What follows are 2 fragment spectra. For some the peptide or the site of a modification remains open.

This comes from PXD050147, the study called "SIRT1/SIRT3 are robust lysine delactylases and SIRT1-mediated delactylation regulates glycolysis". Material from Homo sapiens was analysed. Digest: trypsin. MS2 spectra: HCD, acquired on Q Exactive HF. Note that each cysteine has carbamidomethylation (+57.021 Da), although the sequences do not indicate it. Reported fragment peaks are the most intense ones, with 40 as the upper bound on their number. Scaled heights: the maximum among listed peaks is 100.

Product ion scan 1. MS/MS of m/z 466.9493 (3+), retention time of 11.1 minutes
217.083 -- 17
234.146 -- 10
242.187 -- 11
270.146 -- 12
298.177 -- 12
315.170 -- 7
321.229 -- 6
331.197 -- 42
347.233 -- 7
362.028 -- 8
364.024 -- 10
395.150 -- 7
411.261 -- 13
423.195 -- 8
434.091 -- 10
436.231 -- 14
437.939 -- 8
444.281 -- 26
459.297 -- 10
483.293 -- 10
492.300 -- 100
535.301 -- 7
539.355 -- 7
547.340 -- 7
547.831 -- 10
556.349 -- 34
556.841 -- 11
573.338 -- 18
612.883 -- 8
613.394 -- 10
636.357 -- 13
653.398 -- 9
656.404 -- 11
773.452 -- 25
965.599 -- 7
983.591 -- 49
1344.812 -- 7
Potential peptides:
#1 SSLKPIK(lac)NKPSK (prob. 90%)
Identified fragments:
  492.300 y8 2+
  983.591 y8
  331.197 y3
  556.349 y9 2+
  773.452 y6
  573.338 y5
  411.261 internal PIK(lac)
  270.146 b3-H2O
  242.187 internal LK
  656.404 y11 2+
  483.293 y8-H2O 2+
  547.831 y9-NH3 2+
  234.146 y2
  459.297 y4
  653.398 internal PIK(lac)NK
  612.883 y10 2+
  437.939 y11 3+
  315.170 internal K(lac)N
  539.355 internal KPIK(lac)
  547.340 y9-H2O 2+

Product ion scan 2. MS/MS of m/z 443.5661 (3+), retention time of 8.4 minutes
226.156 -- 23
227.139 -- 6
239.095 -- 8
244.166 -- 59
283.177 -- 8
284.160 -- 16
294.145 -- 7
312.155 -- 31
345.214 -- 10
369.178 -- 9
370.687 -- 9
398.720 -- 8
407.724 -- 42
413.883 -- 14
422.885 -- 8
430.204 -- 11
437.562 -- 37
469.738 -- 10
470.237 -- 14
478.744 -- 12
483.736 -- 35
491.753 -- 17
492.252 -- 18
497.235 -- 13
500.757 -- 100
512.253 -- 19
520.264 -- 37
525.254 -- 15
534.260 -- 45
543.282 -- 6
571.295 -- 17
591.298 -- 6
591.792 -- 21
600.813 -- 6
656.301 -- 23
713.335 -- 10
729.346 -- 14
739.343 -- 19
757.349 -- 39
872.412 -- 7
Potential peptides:
#1 QK(lac)GESRPETPK (prob. 75%)
Identified fragments:
  500.757 y9 2+
  244.166 y2
  534.260 b9-H2O 2+
  407.724 y7 2+
  437.562 p-H2O 3+
  483.736 b8-H2O 2+
  312.155 b2-NH3
  226.156 y2-H2O
  591.792 b10 2+
  492.252 y9-H2O 2+ isotope
  491.753 y9-H2O 2+
  470.237 internal ESRP
  497.235 b4-H2O
  430.204 internal GESR
  345.214 y3
  370.687 b6-H2O 2+
  369.178 b3-NH3
  398.720 y7-H2O 2+
  227.139 y2-NH3
  600.813 y10 2+